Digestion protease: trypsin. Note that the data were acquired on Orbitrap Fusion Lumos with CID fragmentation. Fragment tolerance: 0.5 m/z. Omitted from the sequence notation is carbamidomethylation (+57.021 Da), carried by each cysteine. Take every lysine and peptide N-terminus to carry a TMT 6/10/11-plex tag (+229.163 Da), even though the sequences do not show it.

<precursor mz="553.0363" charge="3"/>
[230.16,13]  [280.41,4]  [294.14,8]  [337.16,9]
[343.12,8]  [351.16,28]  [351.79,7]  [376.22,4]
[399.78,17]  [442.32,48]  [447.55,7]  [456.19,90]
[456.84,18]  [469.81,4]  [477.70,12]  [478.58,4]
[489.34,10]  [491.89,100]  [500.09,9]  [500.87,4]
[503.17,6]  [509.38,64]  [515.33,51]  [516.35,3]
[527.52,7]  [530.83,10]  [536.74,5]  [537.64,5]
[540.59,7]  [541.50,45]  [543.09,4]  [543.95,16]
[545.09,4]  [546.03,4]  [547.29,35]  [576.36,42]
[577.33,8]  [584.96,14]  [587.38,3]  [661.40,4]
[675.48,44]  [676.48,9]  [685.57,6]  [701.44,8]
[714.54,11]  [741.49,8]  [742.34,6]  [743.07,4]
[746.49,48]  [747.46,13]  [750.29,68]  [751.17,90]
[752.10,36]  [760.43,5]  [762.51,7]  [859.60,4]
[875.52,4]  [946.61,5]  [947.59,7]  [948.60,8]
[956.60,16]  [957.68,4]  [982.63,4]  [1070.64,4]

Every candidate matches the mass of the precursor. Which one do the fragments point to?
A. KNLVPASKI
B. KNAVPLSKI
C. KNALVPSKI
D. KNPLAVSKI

Answer: D
Match counts for b and y ions: 12 for A, 11 for B, 12 for C and 18 for D.

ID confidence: 99%
Fragment matches:
* 294.14 = b1^2
* 351.16 = b2^2
* 399.78 = b3^2
* 456.19 = b4^2
* 469.81 = y7-H2O^2
* 489.34 = y2
* 491.89 = b5^2
* 509.38 = b8^3
* 541.50 = b6^2
* 547.29 = precursor-H2O^3
* 576.36 = y3
* 577.33 = y3+i
* 584.96 = b7^2
* 587.38 = b1
* 675.48 = y4
* 676.48 = y4+i
* 701.44 = b2
* 746.49 = y5
* 747.46 = y5+i
* 859.60 = y6
* 956.60 = y7
* 957.68 = y7+i
* 982.63 = b5
* 1070.64 = y8